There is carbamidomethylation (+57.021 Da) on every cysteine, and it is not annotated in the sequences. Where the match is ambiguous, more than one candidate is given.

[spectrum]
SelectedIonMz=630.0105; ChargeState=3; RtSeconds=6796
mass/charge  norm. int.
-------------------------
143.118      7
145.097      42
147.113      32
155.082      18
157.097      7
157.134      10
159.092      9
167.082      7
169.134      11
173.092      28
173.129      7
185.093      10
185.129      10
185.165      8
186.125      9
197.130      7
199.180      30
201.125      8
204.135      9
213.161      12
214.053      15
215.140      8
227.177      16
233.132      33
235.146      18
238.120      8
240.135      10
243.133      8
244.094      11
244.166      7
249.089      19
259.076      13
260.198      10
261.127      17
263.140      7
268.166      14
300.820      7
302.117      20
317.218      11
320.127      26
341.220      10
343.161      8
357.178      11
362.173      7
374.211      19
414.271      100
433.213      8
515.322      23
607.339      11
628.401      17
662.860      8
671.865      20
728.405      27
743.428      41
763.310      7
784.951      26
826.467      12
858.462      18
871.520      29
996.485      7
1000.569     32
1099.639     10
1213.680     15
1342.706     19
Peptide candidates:
#1 ATM[Oxidation]LIENVEKDLTPGLK, probability 99%
Formula: C82H142N20O28S | Precursor mass error: +3.9 ppm | Share of listed intensity explained: 78% | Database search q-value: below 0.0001 | Taxon: Rattus norvegicus | Precursor neutral mass: 1887.010 Da
Peak annotations:
147.113	y1
260.198	y2
317.218	y3
414.271	y4
515.322	y5
628.401	y6
743.428	y7
871.520	y8
1000.569	y9
1099.639	y10
1213.680	y11
607.339	y11++
1342.706	y12
671.865	y12++
728.405	y13++
784.951	y14++
858.462	y15++
173.092	b2
320.127	b3
433.213	b4
662.860	y12-H2O++
826.467	y15-CH4SO++
155.082	b2-H2O
302.117	b3-H2O
145.097	a2
197.130	int. LT-H2O
199.180	int. LI-CO
215.140	int. LT
227.177	int. LI
233.132	int. M[Oxidation]L-CO
243.133	int. IE
244.094	int. EN
249.089	int. TM[Oxidation]
261.127	int. M[Oxidation]L
268.166	int. PGL
343.161	int. ENV
357.178	int. IEN
362.173	int. TM[Oxidation]L
374.211	int. M[Oxidation]LI

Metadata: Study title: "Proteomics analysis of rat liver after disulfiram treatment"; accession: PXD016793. This sample is of Rattus norvegicus origin. The proteins had been digested by trypsin. Peptides were fragmented with HCD and the spectra were recorded on Q Exactive.